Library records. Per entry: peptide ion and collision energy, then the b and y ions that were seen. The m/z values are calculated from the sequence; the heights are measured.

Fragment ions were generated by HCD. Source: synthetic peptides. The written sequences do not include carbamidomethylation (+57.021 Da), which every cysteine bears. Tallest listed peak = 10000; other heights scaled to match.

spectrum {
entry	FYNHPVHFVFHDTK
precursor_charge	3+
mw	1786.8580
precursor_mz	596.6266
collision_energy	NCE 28
147.11/4387 y1+
248.16/10000 y2+
311.14/1879 b2+
447.23/966 y7++
448.21/3901 b7++
500.25/801 y4+
515.76/1769 y8++
521.75/1990 b8++
562.24/1073 b4+
571.28/934 b9++
613.82/4048 y10++
647.31/3335 y5+
682.35/2306 y11++
739.37/8081 y12++
746.38/1980 y6+
758.36/909 b6+
770.86/9146 b12++
820.90/3640 y13++
893.45/2666 y7+
895.42/1870 b7+
1226.63/867 y10+
}

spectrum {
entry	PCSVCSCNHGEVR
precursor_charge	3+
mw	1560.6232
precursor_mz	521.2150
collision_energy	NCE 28
175.12/629 y1+
258.09/3064 b2+
274.19/1877 y2+
299.16/660 y5++
345.12/498 b3+
403.23/215 y3+
436.20/194 y7++
444.19/432 b4+
460.25/1978 y4+
479.71/893 y8++
551.70/603 b9++
559.73/2429 y9++
580.21/185 b10++
597.31/840 y5+
609.26/1652 y10++
644.73/1848 b11++
652.78/10000 y11++
694.26/312 b12++
711.35/504 y6+
732.79/7012 y12++
871.38/239 y7+
958.42/439 y8+
965.33/198 b8+
1118.45/494 y9+
}

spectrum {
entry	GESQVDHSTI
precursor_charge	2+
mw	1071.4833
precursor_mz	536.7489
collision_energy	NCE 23
132.10/5840 y1+
187.07/7480 b2+
233.15/1266 y2+
274.10/1862 b3+
320.18/339 y3+
400.20/598 y7++
402.16/1349 b4+
443.72/9297 y8++
471.20/4204 b9++
501.23/1761 b5+
508.24/470 y9++
572.27/5220 y5+
616.26/275 b6+
671.34/6157 y6+
753.32/613 b7+
799.39/2163 y7+
840.35/1322 b8+
886.43/10000 y8+
941.40/7666 b9+
}

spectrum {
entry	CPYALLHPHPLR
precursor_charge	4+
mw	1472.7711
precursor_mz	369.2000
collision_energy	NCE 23
175.12/813 y1+
193.13/9541 y3++
252.81/1013 y6+++
258.09/408 b2+
261.66/465 y4++
288.20/1887 y2+
290.51/530 y7+++
310.19/4717 y5++
328.20/804 y8+++
351.88/1716 y9+++
363.85/1190 b9+++
378.72/3904 y6++
385.26/4966 y3+
406.24/2825 y10+++
421.15/1329 b3+
428.21/591 b7++
435.26/2676 y7++
438.59/10000 y11+++
491.80/3306 y8++
492.19/2292 b4+
522.31/642 y4+
527.32/5273 y9++
545.27/1215 b9++
605.28/1416 b5+
608.85/2566 y10++
619.37/5151 y5+
718.36/848 b6+
756.43/249 y6+
855.42/357 b7+
}

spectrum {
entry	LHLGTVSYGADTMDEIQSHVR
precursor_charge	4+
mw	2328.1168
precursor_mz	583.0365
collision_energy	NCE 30
175.12/2957 y1+
251.15/4836 b2+
364.23/1289 b3+
411.25/1167 y3+
492.25/831 y8++
498.28/4695 y4+
522.30/1530 b5+
557.77/2705 y9++
557.78/2705 b11++
608.29/5864 y10++
608.30/5864 b12++
621.37/4258 b6+
626.34/6636 y5+
665.81/4409 y11++
701.33/1672 y12++
708.40/4861 b7+
729.84/10000 y13++
739.42/3333 y6+
868.46/4973 y7+
983.49/5171 y8+
}

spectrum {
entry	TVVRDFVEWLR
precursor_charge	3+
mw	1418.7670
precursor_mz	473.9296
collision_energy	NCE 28
175.12/644 y1+
201.12/959 b2+
228.65/16 b4++
237.64/63 y3++
286.16/77 b5++
288.20/388 y2+
302.17/27 y4++
351.70/46 y5++
359.70/151 b6++
409.23/36 b7++
456.29/34 b4+
473.75/84 b8++
474.28/1831 y3+
560.80/365 y8++
571.32/267 b5+
603.32/2781 y4+
610.33/10000 y9++
659.87/1152 y10++
702.39/280 y5+
718.39/1470 b6+
817.46/457 b7+
849.46/57 y6+
946.50/172 b8+
964.49/84 y7+
1132.58/12 b9+
}

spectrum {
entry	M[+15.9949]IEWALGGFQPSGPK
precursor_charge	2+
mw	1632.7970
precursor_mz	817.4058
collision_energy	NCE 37
147.11/1144 y1+
244.17/1313 y2+
261.13/4285 b2+
301.19/1868 y3+
388.22/1202 y4+
390.17/5166 b3+
485.27/10000 y5+
576.25/607 b4+
613.33/399 y6+
647.29/734 b5+
760.40/550 y7+
817.42/1503 y8+
874.44/3179 y9+
987.53/1923 y10+
1058.56/1519 y11+
1244.64/753 y12+
1373.68/369 y13+
}

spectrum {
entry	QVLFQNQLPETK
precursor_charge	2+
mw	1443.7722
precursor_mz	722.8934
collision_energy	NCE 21
147.11/400 y1+
228.13/2479 b2+
248.16/901 y2+
341.22/1626 b3+
377.20/254 y3+
474.26/10000 y4+
479.25/317 y8++
488.29/704 b4+
552.79/1373 y9++
587.34/1255 y5+
609.33/1506 y10++
616.35/397 b5+
658.86/156 y11++
715.40/679 y6+
730.39/296 b6+
829.44/2034 y7+
858.45/387 b7+
957.50/2120 y8+
971.53/2028 b8+
1068.58/25 b9+
1104.57/2428 y9+
1197.63/192 b10+
1217.65/2788 y10+
1298.67/141 b11+
1316.72/82 y11+
}